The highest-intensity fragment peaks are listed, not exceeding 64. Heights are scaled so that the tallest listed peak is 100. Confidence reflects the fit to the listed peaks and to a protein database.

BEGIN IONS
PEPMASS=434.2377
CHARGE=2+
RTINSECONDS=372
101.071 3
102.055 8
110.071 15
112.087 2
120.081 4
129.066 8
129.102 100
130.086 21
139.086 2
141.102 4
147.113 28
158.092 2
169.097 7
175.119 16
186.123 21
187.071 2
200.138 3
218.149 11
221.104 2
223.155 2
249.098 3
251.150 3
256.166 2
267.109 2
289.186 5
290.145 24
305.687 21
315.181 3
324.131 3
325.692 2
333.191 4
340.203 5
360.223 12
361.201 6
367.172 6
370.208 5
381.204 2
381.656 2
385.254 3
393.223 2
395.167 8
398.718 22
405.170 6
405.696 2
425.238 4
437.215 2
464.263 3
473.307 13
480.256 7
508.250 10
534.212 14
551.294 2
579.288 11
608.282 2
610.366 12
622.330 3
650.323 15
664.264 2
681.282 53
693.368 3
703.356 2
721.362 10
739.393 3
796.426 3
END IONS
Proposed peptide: AGEHLAAAK (very high, 99%)
Modifications: none
Precursor mass error: -0.2 ppm
Explained intensity: 71%
Cleavages seen: 8 of 8
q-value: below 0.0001
Protein match: Uncharacterized protein (Mp_5g23710, A0AAF6BLK4)
Location: 218-226
Protein's organism: Marchantia polymorpha
Stretches of unproven order: none
Peak labels: 101.071 -> a2 | 102.055 -> imm(E) | 110.071 -> imm(H) | 129.066 -> b2 | 129.102 -> y1-H2O | 130.086 -> y1-NH3 | 147.113 -> y1 | 187.071 -> GE internal | 200.138 -> y2-H2O | 218.149 -> y2 | 223.155 -> HL-CO internal | 249.098 -> EH-H2O internal | 251.150 -> HL internal | 256.166 -> LAA internal | 267.109 -> EH internal | 289.186 -> y3 | 290.145 -> b6^2+ | 305.687 -> y6^2+ | 324.131 -> GEH internal | 360.223 -> y4 | 361.201 -> y7-H2O^2+ | 367.172 -> a4 | 370.208 -> y7^2+ | 393.223 -> HLAA internal | 395.167 -> b4 | 398.718 -> y8^2+ | 437.215 -> GEHL internal | 473.307 -> y5 | 480.256 -> a5 | 508.250 -> b5 | 551.294 -> a6 | 579.288 -> b6 | 610.366 -> y6 | 622.330 -> a7 | 650.323 -> b7 | 693.368 -> a8 | 703.356 -> b8-H2O | 721.362 -> b8 | 796.426 -> y8

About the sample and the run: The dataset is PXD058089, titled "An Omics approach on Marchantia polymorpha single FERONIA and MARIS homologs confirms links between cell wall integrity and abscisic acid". Species sampled: Marchantia polymorpha. Protease for the digest: trypsin. The peptide ions were fragmented by HCD; the mass spectrometer was Q Exactive Plus.